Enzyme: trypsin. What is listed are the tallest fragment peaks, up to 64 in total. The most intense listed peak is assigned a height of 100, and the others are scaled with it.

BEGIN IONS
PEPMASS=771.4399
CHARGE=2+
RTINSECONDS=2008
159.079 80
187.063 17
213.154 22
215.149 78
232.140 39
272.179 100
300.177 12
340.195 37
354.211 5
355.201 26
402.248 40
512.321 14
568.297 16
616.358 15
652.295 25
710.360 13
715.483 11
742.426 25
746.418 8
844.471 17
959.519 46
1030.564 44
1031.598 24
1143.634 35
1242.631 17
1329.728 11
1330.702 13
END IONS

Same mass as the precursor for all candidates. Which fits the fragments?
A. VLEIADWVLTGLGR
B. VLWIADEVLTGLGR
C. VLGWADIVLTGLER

B fits best. In terms of matched b and y ions, the counts are 5 for A, 10 for B and 2 for C.

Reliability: secure, 99%
Identified fragments: 213.15 -> b2; 232.14 -> y2; 402.25 -> y4; 512.32 -> b4; 616.36 -> y6; 844.47 -> y8; 959.52 -> y9; 1030.56 -> y10; 1143.63 -> y11; 1329.73 -> y12